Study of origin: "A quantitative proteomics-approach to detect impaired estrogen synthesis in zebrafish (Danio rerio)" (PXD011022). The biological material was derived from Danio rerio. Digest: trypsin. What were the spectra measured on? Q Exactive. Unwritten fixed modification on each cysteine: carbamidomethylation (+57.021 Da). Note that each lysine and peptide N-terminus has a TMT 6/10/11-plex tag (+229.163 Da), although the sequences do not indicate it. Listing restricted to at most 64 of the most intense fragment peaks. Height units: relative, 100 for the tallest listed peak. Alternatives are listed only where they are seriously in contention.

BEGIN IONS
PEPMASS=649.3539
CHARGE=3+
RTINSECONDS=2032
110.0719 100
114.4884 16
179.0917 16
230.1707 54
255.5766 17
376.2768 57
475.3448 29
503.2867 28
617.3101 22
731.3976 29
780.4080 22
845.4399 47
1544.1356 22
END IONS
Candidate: CLVENHGDVAFVK - high, 90%
PTMs: only the fixed ones
Precursor error: -5.1 ppm
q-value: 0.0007
From protein: Serotransferrin (meltf, A0A8M3B3G9)
Protein's organism: Danio rerio
Observed mass: 1945.040 Da
Matched peaks: 110.0719 is imm. H | 376.2768 is y1 | 230.1707 is cleaved tag | 845.4399 is b5 | 475.3448 is y2 | 731.3976 is b4 | 503.2867 is b2